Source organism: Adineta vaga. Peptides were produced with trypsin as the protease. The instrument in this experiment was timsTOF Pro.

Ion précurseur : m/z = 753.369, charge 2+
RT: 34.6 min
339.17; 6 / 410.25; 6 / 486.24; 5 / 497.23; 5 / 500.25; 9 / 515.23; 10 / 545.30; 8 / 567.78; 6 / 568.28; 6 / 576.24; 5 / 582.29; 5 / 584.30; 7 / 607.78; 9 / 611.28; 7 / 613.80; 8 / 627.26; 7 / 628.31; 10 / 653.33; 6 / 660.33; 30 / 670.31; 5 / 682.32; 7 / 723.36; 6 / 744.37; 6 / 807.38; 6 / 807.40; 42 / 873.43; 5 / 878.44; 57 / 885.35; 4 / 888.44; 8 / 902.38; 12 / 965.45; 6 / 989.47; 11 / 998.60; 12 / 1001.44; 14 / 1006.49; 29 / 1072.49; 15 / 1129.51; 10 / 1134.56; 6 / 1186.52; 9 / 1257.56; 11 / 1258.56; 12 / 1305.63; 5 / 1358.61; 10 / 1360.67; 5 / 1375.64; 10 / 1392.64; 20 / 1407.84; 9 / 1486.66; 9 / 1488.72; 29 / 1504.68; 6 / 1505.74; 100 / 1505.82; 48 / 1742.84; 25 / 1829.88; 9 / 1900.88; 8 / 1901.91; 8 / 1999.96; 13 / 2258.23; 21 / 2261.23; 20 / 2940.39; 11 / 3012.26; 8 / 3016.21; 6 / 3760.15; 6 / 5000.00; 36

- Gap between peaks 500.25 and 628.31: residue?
  Observed 128.06, residue mass 128.06, matched to glutamine (Q).

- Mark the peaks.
  545.30 y4, 660.33 y5 +D, 807.40 y6 +F, 878.44 y7 +A, 1006.49 y8 +Q, 1134.56 y9 +Q, 567.78 y9++, 1305.63 y11 +GN, 1392.64 y12 +S, 500.25 b5, 628.31 b6 +Q, 989.47 y8-NH3, 1375.64 y12-NH3, 611.28 b6-NH3, 682.32 b7-NH3, 744.37 prec-H2O++, 1505.74 prec, 568.28 y9++ 13C

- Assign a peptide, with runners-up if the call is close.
  LSGNQQAFDEQLR - almost certain